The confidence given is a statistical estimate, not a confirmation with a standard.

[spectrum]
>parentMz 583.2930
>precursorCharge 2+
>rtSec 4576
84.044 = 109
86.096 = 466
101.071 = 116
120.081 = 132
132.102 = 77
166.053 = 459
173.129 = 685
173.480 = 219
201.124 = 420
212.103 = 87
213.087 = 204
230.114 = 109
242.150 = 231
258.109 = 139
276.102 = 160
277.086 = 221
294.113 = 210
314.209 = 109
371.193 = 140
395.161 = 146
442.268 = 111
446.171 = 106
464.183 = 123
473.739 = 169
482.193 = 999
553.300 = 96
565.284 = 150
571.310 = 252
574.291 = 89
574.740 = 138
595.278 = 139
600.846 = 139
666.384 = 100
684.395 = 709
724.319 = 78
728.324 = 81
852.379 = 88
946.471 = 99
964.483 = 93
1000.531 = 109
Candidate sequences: {"SLLQEISTQM[Oxidation]": "high, 99%"}
Formula: C48H84N12O19S
Precursor error: +1.5 ppm
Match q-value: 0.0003
Protein: Serine/threonine-protein kinase SMG1 (SMG1, Q96Q15)
Location: 2581-2590
Observed mass: 1164.571 Da
Order not shown by the fragments: S1-L2
Ions assigned: 84.044 imm E-H2O | 86.096 imm L/I | 101.071 imm Q | 166.053 y1 | 173.129 a2 | 201.124 b2 | 230.114 y2-CH4SO | 242.150 internal LQ | 258.109 internal QE | 276.102 y2-H2O | 277.086 y2-NH3 | 294.113 y2 | 314.209 b3 | 371.193 internal LQE | 395.161 y3 | 442.268 b4 | 464.183 y4-H2O | 482.193 y4 | 553.300 b5-H2O | 571.310 b5 | 574.291 prec-H2O^2+ | 595.278 y5 | 666.384 b6-H2O | 684.395 b6 | 724.319 y6 | 852.379 y7 | 1000.531 b9

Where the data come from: This sample is of Homo sapiens origin. Sample details: run type: fraction series; strain: SK-N-MC expressing HLA-A*02:01; material: cells; health: Ewing sarcoma; treatment: interferon gamma; dose: 100 IU/mL; time: 24 h; extract: HLA class I peptides (bb7.2 immunoprecipitation); fraction: 2. No protease was used to prepare these peptides. These are HCD spectra acquired on Orbitrap Fusion.